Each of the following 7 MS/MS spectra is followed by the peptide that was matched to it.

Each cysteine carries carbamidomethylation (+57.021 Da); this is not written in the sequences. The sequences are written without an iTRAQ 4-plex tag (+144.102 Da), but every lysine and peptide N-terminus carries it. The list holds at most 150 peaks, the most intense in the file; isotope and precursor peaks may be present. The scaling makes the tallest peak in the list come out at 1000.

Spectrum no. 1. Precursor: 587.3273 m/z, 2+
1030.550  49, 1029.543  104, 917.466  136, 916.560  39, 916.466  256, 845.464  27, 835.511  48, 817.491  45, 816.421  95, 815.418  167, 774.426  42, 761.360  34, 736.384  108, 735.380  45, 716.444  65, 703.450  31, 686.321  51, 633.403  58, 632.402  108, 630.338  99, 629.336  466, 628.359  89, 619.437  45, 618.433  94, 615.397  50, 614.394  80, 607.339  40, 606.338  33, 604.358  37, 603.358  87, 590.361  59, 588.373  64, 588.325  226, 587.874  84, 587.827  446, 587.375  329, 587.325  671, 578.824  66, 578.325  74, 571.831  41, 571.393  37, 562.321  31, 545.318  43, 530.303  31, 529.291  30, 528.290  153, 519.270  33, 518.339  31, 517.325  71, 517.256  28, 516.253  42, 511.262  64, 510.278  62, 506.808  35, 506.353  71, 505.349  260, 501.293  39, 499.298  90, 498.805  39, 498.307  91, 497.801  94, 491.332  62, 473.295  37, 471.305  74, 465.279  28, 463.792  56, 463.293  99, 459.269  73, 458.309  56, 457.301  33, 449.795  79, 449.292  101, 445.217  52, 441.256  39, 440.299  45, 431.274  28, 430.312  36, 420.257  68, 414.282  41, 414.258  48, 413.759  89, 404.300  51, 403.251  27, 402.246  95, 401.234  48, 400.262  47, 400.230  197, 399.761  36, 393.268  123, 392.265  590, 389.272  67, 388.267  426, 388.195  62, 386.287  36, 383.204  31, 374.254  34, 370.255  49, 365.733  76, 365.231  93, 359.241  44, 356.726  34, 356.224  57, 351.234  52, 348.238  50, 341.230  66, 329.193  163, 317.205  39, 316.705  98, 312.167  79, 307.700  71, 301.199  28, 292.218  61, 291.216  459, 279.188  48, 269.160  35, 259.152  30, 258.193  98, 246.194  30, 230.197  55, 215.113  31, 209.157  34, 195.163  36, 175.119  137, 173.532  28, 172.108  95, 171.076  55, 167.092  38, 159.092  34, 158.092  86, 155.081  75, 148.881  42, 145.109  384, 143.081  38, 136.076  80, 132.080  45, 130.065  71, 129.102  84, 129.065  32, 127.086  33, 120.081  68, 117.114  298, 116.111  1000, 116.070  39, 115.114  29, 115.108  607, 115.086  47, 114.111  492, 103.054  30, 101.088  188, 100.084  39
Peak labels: 175.119 [y1 +R] | 329.193 [y3 +PG] | 400.230 [y4 +A] | 528.290 [y5 +Q] | 629.336 [y6 +T] | 815.418 [y7 +W] | 916.466 [y8 +T] | 258.193 [b1 +I] | 359.241 [b2 +T] | 545.318 [b3 +W] | 774.426 [b5 +TQ] | 845.464 [b6 +A] | 158.092 [y1-17] | 215.113 [y2-17] | 312.167 [y3-17] | 383.204 [y4-17] | 511.262 [y5-17] | 341.230 [b2-18] | 628.359 [b4-18] | 230.197 [a1] | 517.325 [a3] | 578.325 [prec-18^2] | 587.325 [prec^2] | 159.092 [imm W] | 145.109 [cleaved tag] | 114.111 [reporter ion] | 115.108 [reporter ion] | 115.114 [reporter ion] | 116.111 [reporter ion] | 117.114 [reporter ion] | 401.234 [y4 isotope] | 529.291 [y5 isotope] | 578.824 [prec-18^2 isotope] | 587.827 [prec^2 isotope] | 588.325 [prec^2 2nd isotope] | 630.338 [y6 isotope] | 816.421 [y7 isotope] | 917.466 [y8 isotope]
Peptide call: ITWTQAPGR
Assignment confidence: 99%
Mods: only the fixed ones; Monoisotopic mass: 1172.6424 Da; Bonds covered: 7 of 8; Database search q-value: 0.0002; Protein match: Collagen alpha-1(XII) chain (COL12A1, Q99715)

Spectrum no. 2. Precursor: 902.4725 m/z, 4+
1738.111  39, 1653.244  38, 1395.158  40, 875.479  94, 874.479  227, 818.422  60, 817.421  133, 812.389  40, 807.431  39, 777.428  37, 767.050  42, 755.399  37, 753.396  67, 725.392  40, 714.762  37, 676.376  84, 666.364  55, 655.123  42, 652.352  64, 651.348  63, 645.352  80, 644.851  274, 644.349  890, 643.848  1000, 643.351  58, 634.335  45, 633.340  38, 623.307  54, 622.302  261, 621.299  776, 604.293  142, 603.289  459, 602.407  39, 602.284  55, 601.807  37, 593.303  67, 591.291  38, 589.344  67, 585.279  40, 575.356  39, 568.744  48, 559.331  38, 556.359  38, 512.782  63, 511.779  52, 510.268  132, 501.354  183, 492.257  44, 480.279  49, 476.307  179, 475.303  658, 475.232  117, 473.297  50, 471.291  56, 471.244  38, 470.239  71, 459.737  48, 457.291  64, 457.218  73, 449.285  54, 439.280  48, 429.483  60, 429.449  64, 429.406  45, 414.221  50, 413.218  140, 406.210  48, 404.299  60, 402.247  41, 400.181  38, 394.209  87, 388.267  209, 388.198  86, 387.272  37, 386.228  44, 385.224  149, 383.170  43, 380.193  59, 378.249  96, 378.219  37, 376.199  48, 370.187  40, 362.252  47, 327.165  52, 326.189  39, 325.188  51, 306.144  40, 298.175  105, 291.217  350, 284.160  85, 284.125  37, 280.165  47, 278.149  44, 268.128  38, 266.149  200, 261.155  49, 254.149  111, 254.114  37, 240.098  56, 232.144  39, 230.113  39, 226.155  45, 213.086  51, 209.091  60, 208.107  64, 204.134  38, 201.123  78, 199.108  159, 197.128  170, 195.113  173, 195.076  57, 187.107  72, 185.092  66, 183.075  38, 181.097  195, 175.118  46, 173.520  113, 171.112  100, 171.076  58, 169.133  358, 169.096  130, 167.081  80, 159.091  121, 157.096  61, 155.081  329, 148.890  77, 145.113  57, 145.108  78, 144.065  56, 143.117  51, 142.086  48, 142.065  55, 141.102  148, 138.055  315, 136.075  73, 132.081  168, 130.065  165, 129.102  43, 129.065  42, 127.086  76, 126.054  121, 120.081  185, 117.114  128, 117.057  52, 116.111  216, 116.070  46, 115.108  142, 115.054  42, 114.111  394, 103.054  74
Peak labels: 291.217 [y1 +K] | 378.249 [y2 +S] | 475.303 [y3 +P] | 589.344 [y4 +N] | 676.376 [y5 +S] | 777.428 [y6 +T] | 874.479 [y7 +P] | 643.848 [y11^2] | 232.144 [b1 +S] | 406.210 [b3 +SS] | 621.299 [b5 +SQ] | 817.421 [b7 +PV] | 457.291 [y3-18] | 388.198 [b3-18] | 475.232 [b4-18] | 603.289 [b5-18] | 593.303 [a5] | 254.149 [PGV internal] | 266.149 [PPA internal] | 280.165 [PVT-18 internal] | 284.160 [PVS internal] | 298.175 [PVT internal] | 325.188 [QPV internal] | 394.209 [QPPA internal] | 400.181 [SSQP internal] | 413.218 [PPAF internal] | 470.239 [SPVW internal] | 666.364 [PVSPVW internal] | 120.081 [imm F] | 159.091 [imm W] | 114.111 [reporter ion] | 115.108 [reporter ion] | 116.111 [reporter ion] | 117.114 [reporter ion] | 414.221 [PPAF internal isotope] | 471.244 [SPVW internal isotope] | 476.307 [y3 isotope] | 604.293 [b5-18 isotope] | 622.302 [b5 isotope] | 623.307 [b5 2nd isotope] | 644.349 [y11^2 isotope] | 644.851 [y11^2 2nd isotope] | 645.352 [y11^2 3rd isotope] | 818.422 [b7 isotope] | 875.479 [y7 isotope]
Peptide call: SSSSQPVTPVSPVWSPGVAPTQPPAFPTSNPSK
Assignment confidence: 90%
Mods: only the fixed ones; Monoisotopic mass: 3605.8609 Da; Bonds covered: 12 of 32; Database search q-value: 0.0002; Protein match: Synaptopodin-2 (SYNPO2, Q9UMS6)

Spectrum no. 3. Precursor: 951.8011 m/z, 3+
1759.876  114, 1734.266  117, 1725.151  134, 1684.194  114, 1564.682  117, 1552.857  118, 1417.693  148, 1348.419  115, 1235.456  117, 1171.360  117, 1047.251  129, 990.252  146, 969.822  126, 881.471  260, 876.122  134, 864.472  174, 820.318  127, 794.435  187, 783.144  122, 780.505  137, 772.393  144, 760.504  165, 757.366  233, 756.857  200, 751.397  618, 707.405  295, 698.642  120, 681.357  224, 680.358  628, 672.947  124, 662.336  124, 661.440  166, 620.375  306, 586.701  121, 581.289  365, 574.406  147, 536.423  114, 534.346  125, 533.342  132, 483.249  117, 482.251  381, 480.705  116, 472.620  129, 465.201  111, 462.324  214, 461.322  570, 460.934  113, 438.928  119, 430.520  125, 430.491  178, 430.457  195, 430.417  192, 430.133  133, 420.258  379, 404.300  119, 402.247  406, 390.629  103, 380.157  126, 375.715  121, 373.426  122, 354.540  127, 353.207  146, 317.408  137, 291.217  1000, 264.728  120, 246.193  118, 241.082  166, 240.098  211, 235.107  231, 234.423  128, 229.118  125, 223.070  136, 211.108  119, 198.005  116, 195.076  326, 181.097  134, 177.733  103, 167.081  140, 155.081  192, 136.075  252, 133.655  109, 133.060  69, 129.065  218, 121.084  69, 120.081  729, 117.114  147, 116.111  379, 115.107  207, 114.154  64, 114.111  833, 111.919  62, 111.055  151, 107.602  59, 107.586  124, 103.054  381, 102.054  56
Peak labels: 291.217 [y1 +K] | 404.300 [y2 +I] | 461.322 [y3 +G] | 574.406 [y4 +I] | 661.440 [y5 +S] | 760.504 [y6 +V] | 353.207 [b2 +AH] | 482.251 [b3 +E] | 680.358 [b5 +PT] | 662.336 [b5-18] | 102.054 [imm E] | 120.081 [imm F] | 136.075 [imm Y] | 114.111 [reporter ion] | 115.107 [reporter ion] | 116.111 [reporter ion] | 117.114 [reporter ion] | 121.084 [imm F isotope] | 462.324 [y3 isotope] | 681.357 [b5 isotope]
Peptide call: AHEPTYFTVDCAEAGQGDVSIGIK
Assignment confidence: 90%
Mods: only the fixed ones; Monoisotopic mass: 2852.3894 Da; Bonds covered: 9 of 23; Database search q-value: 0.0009; Protein match: Filamin-A (FLNA, P21333)

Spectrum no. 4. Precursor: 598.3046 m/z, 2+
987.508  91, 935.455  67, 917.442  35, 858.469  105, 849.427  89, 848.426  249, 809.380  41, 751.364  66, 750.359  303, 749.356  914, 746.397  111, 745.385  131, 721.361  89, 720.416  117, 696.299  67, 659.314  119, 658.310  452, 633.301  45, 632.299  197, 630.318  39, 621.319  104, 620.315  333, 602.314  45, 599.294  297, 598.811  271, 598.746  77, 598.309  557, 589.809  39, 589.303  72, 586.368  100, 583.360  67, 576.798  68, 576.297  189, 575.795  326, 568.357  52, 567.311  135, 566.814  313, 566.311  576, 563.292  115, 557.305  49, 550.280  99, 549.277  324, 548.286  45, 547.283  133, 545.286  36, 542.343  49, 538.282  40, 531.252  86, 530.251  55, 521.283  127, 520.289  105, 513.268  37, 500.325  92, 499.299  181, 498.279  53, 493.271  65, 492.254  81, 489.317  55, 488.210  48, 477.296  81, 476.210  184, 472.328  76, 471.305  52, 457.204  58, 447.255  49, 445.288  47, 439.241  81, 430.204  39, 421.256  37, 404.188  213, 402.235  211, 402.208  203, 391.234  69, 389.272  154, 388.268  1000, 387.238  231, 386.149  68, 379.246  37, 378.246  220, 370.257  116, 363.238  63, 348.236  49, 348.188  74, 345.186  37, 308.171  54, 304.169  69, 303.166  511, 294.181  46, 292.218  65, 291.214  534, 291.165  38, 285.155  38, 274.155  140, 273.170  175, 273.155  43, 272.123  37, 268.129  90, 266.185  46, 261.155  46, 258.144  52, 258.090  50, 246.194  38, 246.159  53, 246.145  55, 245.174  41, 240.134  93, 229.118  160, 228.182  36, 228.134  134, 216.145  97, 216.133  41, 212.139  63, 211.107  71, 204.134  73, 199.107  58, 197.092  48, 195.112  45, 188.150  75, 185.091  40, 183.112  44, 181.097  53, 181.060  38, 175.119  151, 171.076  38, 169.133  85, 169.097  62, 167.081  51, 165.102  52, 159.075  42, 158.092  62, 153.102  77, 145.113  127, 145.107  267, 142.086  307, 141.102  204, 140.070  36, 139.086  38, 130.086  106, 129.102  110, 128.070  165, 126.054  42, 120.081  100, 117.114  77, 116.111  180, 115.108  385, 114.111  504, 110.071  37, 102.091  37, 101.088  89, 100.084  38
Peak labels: 175.119 [y1 +R] | 696.299 [y6] | 809.380 [y7 +L] | 274.155 [b1 +E] | 387.238 [b2 +L] | 500.325 [b3 +L] | 158.092 [y1-17] | 430.204 [y4-64] | 531.252 [y5-64] | 632.299 [y6-64] | 745.385 [y7-64] | 858.469 [y8-64] | 583.360 [b4-18] | 246.159 [a1] | 472.328 [a3] | 566.311 [prec-64^2] | 589.303 [prec-18^2] | 598.309 [prec^2] | 114.111 [reporter ion] | 115.108 [reporter ion] | 116.111 [reporter ion] | 117.114 [reporter ion] | 566.814 [prec-64^2 isotope] | 567.311 [prec-64^2 2nd isotope] | 589.809 [prec-18^2 isotope] | 598.811 [prec^2 isotope] | 633.301 [y6-64 isotope]
Peptide call: ELLTTM[+15.9949]GDR
Assignment confidence: 90%
Mods: oxidation on M6; Monoisotopic mass: 1194.6036 Da; Bonds covered: 4 of 8; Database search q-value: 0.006

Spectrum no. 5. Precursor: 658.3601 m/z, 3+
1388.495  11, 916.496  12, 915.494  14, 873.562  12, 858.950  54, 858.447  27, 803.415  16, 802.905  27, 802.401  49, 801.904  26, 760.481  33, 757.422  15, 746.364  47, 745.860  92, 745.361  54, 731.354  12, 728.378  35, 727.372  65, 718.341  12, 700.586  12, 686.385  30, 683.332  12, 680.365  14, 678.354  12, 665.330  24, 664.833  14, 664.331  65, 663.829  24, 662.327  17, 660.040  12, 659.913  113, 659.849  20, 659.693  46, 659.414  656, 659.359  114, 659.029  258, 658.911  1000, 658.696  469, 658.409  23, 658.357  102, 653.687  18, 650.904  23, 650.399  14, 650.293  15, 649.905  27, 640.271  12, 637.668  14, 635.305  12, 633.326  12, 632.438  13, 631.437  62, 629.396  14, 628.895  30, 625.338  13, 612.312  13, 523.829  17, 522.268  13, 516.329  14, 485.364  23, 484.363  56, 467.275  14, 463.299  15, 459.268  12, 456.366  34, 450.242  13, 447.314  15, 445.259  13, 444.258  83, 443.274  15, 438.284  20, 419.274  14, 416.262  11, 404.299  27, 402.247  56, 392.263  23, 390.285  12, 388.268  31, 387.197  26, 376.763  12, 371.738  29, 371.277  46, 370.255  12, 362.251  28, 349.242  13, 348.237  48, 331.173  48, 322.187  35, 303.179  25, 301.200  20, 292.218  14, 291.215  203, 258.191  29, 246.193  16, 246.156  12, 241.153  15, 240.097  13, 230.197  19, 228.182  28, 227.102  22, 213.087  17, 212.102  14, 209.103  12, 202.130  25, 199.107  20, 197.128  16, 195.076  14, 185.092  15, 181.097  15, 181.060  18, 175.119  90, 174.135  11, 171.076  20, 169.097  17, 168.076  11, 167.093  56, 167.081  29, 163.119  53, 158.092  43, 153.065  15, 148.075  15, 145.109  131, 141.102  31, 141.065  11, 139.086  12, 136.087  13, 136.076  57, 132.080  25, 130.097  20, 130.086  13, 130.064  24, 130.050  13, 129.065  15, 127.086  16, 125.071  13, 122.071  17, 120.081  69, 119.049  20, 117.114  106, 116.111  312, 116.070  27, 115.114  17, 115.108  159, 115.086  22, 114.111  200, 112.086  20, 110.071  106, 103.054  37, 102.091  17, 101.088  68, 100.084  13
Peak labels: 175.119 [y1 +R] | 387.197 [y3 +PD] | 727.372 [y7] | 663.829 [y12^2] | 745.361 [y13^2 +Y] | 801.904 [y14^2 +I] | 858.447 [y15^2 +L] | 258.191 [b1 +L] | 371.277 [b2 +L] | 484.363 [b3 +I] | 158.092 [y1-17] | 612.312 [y6-18] | 230.197 [a1] | 456.366 [a3] | 658.357 [prec^3] | 112.086 [imm R-17] | 136.076 [imm Y] | 145.109 [cleaved tag] | 114.111 [reporter ion] | 115.108 [reporter ion] | 115.114 [reporter ion] | 116.111 [reporter ion] | 117.114 [reporter ion] | 485.364 [b3 isotope] | 728.378 [y7 isotope] | 745.860 [y13^2 isotope] | 746.364 [y13^2 2nd isotope] | 802.401 [y14^2 isotope] | 802.905 [y14^2 2nd isotope] | 858.950 [y15^2 isotope]
Peptide call: LLIYSNNQRPSGVPDR
Assignment confidence: 90%
Mods: only the fixed ones; Monoisotopic mass: 1972.0612 Da; Bonds covered: 7 of 15; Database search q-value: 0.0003

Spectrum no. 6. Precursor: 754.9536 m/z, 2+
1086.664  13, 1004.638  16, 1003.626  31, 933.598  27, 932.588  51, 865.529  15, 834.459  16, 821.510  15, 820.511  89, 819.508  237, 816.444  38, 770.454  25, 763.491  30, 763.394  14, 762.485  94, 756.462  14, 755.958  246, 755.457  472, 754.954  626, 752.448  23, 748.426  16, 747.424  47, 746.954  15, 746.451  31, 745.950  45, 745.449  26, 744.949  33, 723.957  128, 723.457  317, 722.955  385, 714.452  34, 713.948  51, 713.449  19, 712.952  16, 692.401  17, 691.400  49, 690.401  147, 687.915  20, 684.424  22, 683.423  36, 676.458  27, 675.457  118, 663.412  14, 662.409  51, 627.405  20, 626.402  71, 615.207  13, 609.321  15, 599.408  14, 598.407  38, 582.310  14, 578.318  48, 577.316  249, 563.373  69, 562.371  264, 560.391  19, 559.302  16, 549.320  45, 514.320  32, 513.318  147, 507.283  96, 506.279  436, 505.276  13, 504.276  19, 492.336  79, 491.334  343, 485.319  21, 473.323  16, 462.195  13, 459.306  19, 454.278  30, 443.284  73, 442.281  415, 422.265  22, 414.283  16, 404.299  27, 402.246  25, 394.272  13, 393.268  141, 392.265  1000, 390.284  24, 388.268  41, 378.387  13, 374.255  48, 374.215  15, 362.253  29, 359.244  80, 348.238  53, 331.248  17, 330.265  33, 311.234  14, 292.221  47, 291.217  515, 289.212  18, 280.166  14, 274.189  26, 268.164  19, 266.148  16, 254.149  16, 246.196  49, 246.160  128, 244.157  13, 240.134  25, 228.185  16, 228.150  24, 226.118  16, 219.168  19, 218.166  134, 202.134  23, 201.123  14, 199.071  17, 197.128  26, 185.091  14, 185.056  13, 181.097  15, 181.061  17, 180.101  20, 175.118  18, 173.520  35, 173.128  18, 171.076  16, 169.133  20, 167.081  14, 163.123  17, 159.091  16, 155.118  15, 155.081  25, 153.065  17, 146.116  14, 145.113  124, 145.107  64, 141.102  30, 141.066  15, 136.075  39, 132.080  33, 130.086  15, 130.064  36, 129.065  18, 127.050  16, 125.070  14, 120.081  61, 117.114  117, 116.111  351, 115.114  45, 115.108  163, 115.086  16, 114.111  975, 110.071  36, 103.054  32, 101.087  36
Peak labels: 291.217 [y1 +K] | 392.265 [y2 +T] | 491.334 [y3 +V] | 562.371 [y4 +A] | 675.457 [y5 +L] | 762.485 [y6 +S] | 819.508 [y7 +G] | 932.588 [y8 +L] | 1003.626 [y9 +A] | 246.160 [b1 +T] | 359.244 [b2 +L] | 506.279 [b3 +M[+15.9949]] | 577.316 [b4 +A] | 690.401 [b5 +L] | 747.424 [b6 +G] | 834.459 [b7 +S] | 274.189 [y1-17] | 374.255 [y2-18] | 473.323 [y3-18] | 1086.664 [y10-64] | 442.281 [b3-64] | 513.318 [b4-64] | 559.302 [b4-18] | 626.402 [b5-64] | 683.423 [b6-64] | 770.454 [b7-64] | 816.444 [b7-18] | 218.166 [a1] | 331.248 [a2] | 549.320 [a4] | 662.409 [a5] | 722.955 [prec-64^2] | 745.950 [prec-18^2] | 754.954 [prec^2] | 173.128 [SL-28 internal] | 201.123 [SL internal] | 114.111 [reporter ion] | 115.108 [reporter ion] | 115.114 [reporter ion] | 116.111 [reporter ion] | 117.114 [reporter ion] | 219.168 [a1 isotope] | 292.221 [y1 isotope] | 393.268 [y2 isotope] | 394.272 [y2 2nd isotope] | 443.284 [b3-64 isotope] | 492.336 [y3 isotope] | 507.283 [b3 isotope] | 514.320 [b4-64 isotope] | 563.373 [y4 isotope] | 578.318 [b4 isotope] | 627.405 [b5-64 isotope] | 663.412 [a5 isotope] | 676.458 [y5 isotope] | 684.424 [b6-64 isotope] | 691.400 [b5 isotope] | 692.401 [b5 2nd isotope] | 723.457 [prec-64^2 isotope] | 723.957 [prec-64^2 2nd isotope] | 746.451 [prec-18^2 isotope] | 746.954 [prec-18^2 2nd isotope] | 748.426 [b6 isotope] | 755.457 [prec^2 isotope] | 755.958 [prec^2 2nd isotope] | 756.462 [prec^2 3rd isotope] | 763.491 [y6 isotope] | 820.511 [y7 isotope] | 821.510 [y7 2nd isotope] | 933.598 [y8 isotope]
Peptide call: TLM[+15.9949]ALGSLAVTK
Assignment confidence: 99%
Mods: oxidation on M3; Monoisotopic mass: 1507.8887 Da; Bonds covered: 11 of 11; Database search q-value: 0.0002; Protein match: Transgelin (TAGLN, Q01995)

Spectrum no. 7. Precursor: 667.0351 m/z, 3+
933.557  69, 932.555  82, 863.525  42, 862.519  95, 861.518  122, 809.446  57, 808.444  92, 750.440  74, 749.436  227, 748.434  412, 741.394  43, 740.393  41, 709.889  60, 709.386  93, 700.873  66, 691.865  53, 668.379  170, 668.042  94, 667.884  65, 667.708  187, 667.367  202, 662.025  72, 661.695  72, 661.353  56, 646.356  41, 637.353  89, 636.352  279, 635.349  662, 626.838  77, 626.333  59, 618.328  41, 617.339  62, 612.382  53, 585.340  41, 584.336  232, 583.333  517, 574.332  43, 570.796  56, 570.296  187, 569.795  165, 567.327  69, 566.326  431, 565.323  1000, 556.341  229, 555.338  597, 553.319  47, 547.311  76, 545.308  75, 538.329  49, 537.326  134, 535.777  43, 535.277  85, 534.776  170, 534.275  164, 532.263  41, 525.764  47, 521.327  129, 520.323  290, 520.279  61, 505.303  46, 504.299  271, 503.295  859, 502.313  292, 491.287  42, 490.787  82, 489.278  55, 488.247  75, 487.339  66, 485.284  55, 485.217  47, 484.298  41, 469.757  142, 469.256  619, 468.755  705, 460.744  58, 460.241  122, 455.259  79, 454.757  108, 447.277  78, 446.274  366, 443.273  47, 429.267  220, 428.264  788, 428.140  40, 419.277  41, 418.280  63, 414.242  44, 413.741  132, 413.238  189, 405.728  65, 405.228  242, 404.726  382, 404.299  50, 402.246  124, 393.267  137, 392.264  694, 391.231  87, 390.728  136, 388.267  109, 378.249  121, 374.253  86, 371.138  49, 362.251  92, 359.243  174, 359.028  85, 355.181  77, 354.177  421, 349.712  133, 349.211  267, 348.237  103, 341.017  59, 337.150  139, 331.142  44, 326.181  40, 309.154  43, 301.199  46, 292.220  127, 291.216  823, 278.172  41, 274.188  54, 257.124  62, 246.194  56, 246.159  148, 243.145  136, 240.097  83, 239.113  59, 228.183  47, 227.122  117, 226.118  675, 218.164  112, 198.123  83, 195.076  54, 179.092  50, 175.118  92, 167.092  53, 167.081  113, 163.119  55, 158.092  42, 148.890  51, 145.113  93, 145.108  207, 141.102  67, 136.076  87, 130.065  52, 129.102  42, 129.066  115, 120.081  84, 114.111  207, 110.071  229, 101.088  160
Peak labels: 291.216 [y1 +K] | 392.264 [y2 +T] | 520.323 [y3 +Q] | 635.349 [y4 +D] | 748.434 [y5 +L] | 861.518 [y6 +L] | 932.555 [y7 +A] | 246.159 [b1 +T] | 359.243 [b2 +L] | 446.274 [b3 +S] | 583.333 [b4 +H] | 808.444 [b6 +PQ] | 404.726 [b6^2] | 468.755 [b7^2 +Q] | 534.275 [b8^2 +M] | 569.795 [b9^2 +A] | 626.333 [b10^2 +L] | 740.393 [b12^2 +LD] | 274.188 [y1-17] | 374.253 [y2-18] | 502.313 [y3-18] | 503.295 [y3-17] | 617.339 [y4-18] | 618.328 [y4-17] | 428.264 [b3-18] | 565.323 [b4-18] | 460.241 [b7-17^2] | 525.764 [b8-17^2] | 218.164 [a1] | 418.280 [a3] | 555.338 [a4] | 198.123 [PQ-28 internal] | 226.118 [PQ internal] | 257.124 [QQ internal] | 331.142 [QMA internal] | 354.177 [PQQ internal] | 413.238 [ALLD internal] | 485.217 [PQQM internal] | 110.071 [imm H] | 114.111 [reporter ion] | 227.122 [PQ internal isotope] | 292.220 [y1 isotope] | 355.181 [PQQ internal isotope] | 393.267 [y2 isotope] | 405.228 [b6^2 isotope] | 405.728 [b6^2 2nd isotope] | 414.242 [ALLD internal isotope] | 429.267 [b3-18 isotope] | 447.277 [b3 isotope] | 460.744 [b7-17^2 isotope] | 469.256 [b7^2 isotope] | 469.757 [b7^2 2nd isotope] | 504.299 [y3-17 isotope] | 505.303 [y3-17 2nd isotope] | 521.327 [y3 isotope] | 534.776 [b8^2 isotope] | 535.277 [b8^2 2nd isotope] | 535.777 [b8^2 3rd isotope] | 556.341 [a4 isotope] | 566.326 [b4-18 isotope] | 567.327 [b4-18 2nd isotope] | 570.296 [b9^2 isotope] | 570.796 [b9^2 2nd isotope] | 584.336 [b4 isotope] | 585.340 [b4 2nd isotope] | 626.838 [b10^2 isotope] | 636.352 [y4 isotope] | 637.353 [y4 2nd isotope] | 749.436 [y5 isotope] | 750.440 [y5 2nd isotope] | 809.446 [b6 isotope] | 862.519 [y6 isotope] | 863.525 [y6 2nd isotope] | 933.557 [y7 isotope]
Peptide call: TLSHPQQMALLDQTK
Assignment confidence: 99%
Mods: only the fixed ones; Monoisotopic mass: 1998.0812 Da; Bonds covered: 13 of 14; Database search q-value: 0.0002; Protein match: Talin-1 (TLN1, Q9Y490)

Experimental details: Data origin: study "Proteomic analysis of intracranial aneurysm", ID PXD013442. The sample is from Homo sapiens. Pooled tissue disrupted in liquid nitrogen, lysed in 0.5% SDS/100 mM TEAB, BCA assay; serum pooled and depleted with MARS-14 column; iTRAQ labelling; LC-MS/MS on LTQ Orbitrap. Sample conditions: material: brain vessel tissue; groups in itraq mix: control and three intracranial aneurysm subgroups (pooled). Enzyme used for proteolysis: trypsin. Acquisition: HCD on LTQ Orbitrap.